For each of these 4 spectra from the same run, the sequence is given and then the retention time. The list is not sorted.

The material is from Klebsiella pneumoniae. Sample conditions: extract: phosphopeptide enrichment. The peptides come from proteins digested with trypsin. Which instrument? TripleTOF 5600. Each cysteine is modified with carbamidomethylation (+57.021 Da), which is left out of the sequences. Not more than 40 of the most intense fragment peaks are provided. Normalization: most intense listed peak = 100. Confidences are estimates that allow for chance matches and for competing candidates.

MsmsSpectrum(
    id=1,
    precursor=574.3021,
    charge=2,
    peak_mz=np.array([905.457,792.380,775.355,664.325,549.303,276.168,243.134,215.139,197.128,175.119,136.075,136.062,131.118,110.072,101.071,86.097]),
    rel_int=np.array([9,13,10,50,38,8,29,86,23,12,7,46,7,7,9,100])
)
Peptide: EILQDSSVTR (firm, 99%)
Peaks accounted for: {"y1": 175.119, "y2": 276.168, "y5": 549.303, "y6": 664.325, "y7": 792.380, "y8": 905.457, "b2": 243.134, "y7-NH3": 775.355, "a2": 215.139, "Imm-L/I": 86.097, "Imm-Q": 101.071}
Elution time: 35.6 minutes

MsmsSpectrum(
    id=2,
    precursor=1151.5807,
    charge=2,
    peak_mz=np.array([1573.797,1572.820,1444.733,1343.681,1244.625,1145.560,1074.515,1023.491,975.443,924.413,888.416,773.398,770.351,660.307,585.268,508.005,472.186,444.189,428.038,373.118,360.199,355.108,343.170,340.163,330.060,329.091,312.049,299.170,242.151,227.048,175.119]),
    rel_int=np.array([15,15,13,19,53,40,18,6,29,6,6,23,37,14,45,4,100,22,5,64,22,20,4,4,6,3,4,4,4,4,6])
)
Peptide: CTQVLQGATVVAVSDINADNAR (firm, 99%)
Peaks accounted for: {"y1": 175.119, "y3": 360.199, "y6": 660.307, "y7": 773.398, "y8": 888.416, "y9": 975.443, "y10": 1074.515, "y11": 1145.560, "y12": 1244.625, "y13": 1343.681, "y14": 1444.733, "y16": 1572.820, "y3-NH3": 343.170, "b3-NH3": 373.118, "b4-NH3": 472.186, "b5-NH3": 585.268, "b7-NH3": 770.351, "internal-LQ": 242.151, "internal-LQG": 299.170}
Elution time: 72.6 minutes

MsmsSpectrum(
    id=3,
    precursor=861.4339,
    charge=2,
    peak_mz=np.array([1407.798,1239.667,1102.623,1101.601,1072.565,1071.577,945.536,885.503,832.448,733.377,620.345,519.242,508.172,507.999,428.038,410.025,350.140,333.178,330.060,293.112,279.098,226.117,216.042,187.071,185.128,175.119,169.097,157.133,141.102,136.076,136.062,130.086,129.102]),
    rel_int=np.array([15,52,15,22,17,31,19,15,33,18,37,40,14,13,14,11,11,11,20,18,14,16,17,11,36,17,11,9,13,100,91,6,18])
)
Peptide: YDDNIGVIVLTGEGEK (firm, 99%)
Peaks accounted for: {"y3": 333.178, "y5": 519.242, "y7": 733.377, "y8": 832.448, "y9": 945.536, "y11": 1101.601, "b2": 279.098, "b4": 508.172, "y1-H2O": 129.102, "y1-NH3": 130.086, "Imm-Y": 136.076}
Elution time: 59.7 minutes

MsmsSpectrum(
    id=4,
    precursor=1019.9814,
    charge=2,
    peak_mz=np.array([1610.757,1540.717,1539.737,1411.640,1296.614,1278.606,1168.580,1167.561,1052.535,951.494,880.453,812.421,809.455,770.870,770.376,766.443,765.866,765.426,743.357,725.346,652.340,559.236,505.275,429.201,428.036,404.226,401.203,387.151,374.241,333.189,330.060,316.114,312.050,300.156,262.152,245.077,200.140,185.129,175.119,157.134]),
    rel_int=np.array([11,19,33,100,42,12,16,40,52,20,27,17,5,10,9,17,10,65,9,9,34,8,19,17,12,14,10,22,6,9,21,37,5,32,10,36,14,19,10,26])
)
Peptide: AIDEAKDEDTADIFTAASR (firm, 99%)
Peaks accounted for: {"y1": 175.119, "y2": 262.152, "y3": 333.189, "y4": 404.226, "y5": 505.275, "y6": 652.340, "y7": 765.426, "y8": 880.453, "y9": 951.494, "y10": 1052.535, "y11": 1167.561, "y12": 1296.614, "y13": 1411.640, "y14": 1539.737, "y14 2+": 770.376, "y15": 1610.757, "b2": 185.129, "b3": 300.156, "b4": 429.201, "b7": 743.357, "y12-H2O": 1278.606, "b7-H2O": 725.346, "a2": 157.134, "a4": 401.203, "internal-AK": 200.140, "internal-DE": 245.077, "internal-DEA": 316.114}
Elution time: 48.7 minutes